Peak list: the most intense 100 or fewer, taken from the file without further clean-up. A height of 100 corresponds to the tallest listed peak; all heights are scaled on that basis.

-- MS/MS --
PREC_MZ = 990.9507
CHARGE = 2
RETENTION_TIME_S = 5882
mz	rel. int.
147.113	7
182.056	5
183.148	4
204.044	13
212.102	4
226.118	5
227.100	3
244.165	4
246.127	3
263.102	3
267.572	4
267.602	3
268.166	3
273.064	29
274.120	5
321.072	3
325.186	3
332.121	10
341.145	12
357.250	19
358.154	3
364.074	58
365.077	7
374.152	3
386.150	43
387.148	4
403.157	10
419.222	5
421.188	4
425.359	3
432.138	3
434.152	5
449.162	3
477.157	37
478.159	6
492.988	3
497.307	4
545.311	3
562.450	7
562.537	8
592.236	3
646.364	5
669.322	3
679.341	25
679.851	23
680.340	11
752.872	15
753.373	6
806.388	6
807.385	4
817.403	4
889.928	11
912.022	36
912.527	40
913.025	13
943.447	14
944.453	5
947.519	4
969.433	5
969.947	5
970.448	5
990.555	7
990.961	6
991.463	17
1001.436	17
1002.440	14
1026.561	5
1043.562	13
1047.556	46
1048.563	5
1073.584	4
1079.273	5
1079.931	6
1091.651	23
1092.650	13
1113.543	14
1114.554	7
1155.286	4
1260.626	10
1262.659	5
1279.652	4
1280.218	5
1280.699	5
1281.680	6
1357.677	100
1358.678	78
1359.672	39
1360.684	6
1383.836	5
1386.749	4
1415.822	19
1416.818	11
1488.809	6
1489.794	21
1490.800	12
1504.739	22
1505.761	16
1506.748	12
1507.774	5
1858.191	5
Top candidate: [Carbamyl]-C[Carbamidomethyl]C[Carbamidomethyl]LFPFGLHC[Carbamidomethyl]TGMPIK (confidence 99%)
PTMs: carbamylation on the N-terminus, carbamidomethylation on C1, carbamidomethylation on C2 and carbamidomethylation on C10 | Precursor mass error: -0.5 ppm | Bonds covered: 12 of 15 | Taxon: Homo sapiens | Observed mass: 1979.887 Da | Order taken from the database: G7-L8, G12-M13, P14-I15
Explained peaks: 147.11 (y1) | 357.25 (y3) | 545.31 (y5) | 646.36 (y6) | 806.39 (y7) | 943.45 (y8) | 1113.54 (y10) | 1260.63 (y11) | 1357.68 (y12) | 679.34 (y12^2) | 1504.74 (y13) | 752.87 (y13^2) | 204.04 (b1) | 364.07 (b2) | 477.16 (b3) | 449.16 (a3) | 246.13 (C[Carbamidomethyl]L-28 internal) | 274.12 (C[Carbamidomethyl]L internal) | 421.19 (C[Carbamidomethyl]LF internal) | 365.08 (b2 M+1) | 478.16 (b3 M+1) | 753.37 (y13^2 M+1) | 807.39 (y7 M+1) | 944.45 (y8 M+1) | 1114.55 (y10 M+1) | 1358.68 (y12 M+1) | 1359.67 (y12 M+2) | 1360.68 (y12 M+3)

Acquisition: The sample was sourced from Homo sapiens. Digested with trypsin. Frag. method: HCD.